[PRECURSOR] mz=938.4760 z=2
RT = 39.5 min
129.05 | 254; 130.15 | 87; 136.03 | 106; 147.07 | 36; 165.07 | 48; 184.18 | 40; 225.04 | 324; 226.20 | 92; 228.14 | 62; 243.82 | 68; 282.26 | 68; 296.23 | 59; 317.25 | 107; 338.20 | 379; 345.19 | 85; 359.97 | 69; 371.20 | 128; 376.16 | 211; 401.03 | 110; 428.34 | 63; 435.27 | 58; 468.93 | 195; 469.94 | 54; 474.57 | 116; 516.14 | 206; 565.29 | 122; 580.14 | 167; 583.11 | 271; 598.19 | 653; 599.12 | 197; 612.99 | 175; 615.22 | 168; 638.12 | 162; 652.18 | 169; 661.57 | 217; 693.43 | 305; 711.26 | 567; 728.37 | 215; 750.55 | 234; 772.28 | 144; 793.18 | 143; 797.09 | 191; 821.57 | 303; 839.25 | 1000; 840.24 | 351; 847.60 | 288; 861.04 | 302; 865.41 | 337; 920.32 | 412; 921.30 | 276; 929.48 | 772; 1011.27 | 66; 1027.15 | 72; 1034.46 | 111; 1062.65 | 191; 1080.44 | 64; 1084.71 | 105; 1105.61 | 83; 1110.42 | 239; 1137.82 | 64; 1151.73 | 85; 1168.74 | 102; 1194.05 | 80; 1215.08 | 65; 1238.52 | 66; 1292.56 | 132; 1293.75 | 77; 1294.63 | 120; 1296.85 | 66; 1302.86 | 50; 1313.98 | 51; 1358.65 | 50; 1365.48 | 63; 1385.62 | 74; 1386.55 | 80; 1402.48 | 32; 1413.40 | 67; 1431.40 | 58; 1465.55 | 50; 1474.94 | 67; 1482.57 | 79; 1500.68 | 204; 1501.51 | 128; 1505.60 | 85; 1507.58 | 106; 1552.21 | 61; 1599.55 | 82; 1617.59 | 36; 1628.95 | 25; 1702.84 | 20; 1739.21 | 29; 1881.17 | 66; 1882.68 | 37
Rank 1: (+42.01)-GDRPDLGEIDKFDKTK, 99%
Modifications: acetylation on the N-terminus | Elemental formula: C81H130N22O29 | Theoretical neutral mass: 1874.9374 Da | Error: +0.0 ppm | Bonds covered: 8 of 15 | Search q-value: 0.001 | From protein: Thymosin beta (LOC108706821, A0A1L8HMZ9) | Residues: 2-17 | Stretches of unproven order: G1-R3, P4-D5, L6-D10
Peak annotations: 929.48 is prec-H2O++, 865.41 is b15++ or b8-NH3, 693.43 is b12++, 583.11 is b5, 129.05 is y1-H2O, 1110.42 is b10, 376.16 is y3, 1500.68 is b13, 638.12 is y5, 1501.51 is b13 iso1, 371.20 is b3, 565.29 is b5-H2O, 1505.60 is y13, 1105.61 is y9-H2O, 1386.55 is b12 iso1, 1482.57 is b13-H2O, 1385.62 is b12, 1238.52 is b11, 147.07 is y1, 1628.95 is b14

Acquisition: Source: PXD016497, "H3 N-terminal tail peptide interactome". The specimen is from Xenopus laevis. The sample: material: egg extract; extract: biotinylated H3.3 N-terminal tail peptide pull-down, streptavidin beads. Proteolysis: trypsin. The measurements used Orbitrap Fusion as the mass spectrometer and HCD for fragmentation. Fragment m/z values are accurate only to about 0.5.